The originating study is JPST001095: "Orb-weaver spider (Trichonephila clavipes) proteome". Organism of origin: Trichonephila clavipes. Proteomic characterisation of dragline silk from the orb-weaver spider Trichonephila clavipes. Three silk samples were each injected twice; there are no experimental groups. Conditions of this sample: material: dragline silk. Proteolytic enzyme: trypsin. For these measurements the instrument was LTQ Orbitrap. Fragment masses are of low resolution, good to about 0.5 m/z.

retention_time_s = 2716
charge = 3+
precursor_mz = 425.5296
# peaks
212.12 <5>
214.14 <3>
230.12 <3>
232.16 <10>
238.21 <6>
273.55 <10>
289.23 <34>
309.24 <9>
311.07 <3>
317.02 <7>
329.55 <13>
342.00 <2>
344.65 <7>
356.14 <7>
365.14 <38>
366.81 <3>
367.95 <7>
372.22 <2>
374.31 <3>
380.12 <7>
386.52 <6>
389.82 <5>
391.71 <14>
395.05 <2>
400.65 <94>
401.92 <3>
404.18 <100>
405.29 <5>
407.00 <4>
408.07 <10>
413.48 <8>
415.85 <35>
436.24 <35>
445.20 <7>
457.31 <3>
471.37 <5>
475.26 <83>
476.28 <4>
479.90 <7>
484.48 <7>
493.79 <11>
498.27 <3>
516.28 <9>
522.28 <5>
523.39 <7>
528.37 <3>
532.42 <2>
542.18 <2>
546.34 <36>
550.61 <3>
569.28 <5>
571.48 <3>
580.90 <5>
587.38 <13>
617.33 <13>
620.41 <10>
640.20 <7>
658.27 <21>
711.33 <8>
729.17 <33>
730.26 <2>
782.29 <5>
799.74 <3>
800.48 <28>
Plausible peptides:
* GGDSGAAAAAAADGGR 99%
PTMs: none; Molecular formula: C48H79N19O22; Theoretical neutral mass: 1273.5647 Da; Source protein: Major ampullate spidroin 3B variant 3 (MaSp3B3, A0A8X6WIM3); Position in protein: 2564-2579; Species: Trichonephila clavipes; Neutral mass: 1273.567 Da
Peak identities: b3-H2O+ 212.12, b3+ 230.12, y2+ 232.16, y3+ 289.23, y7++ 309.24, b9++ 329.55, y8++ 344.65, b10++ 365.14, b5+ 374.31, b11-H2O++ 391.71, b11++ 400.65, y4+ 404.18, y4+ isotope 405.29, y10++ 415.85, b12++ 436.24, b6+ 445.20, y5+ 475.26, y5+ isotope 476.28, y12++ 479.90, b13++ 493.79, b7-H2O+ 498.27, b7+ 516.28, b14++ 522.28, y13++ 523.39, y6+ 546.34, b8-H2O+ 569.28, y14++ 580.90, b8+ 587.38, y7+ 617.33, b9+ 658.27, b10-H2O+ 711.33, b11+ 800.48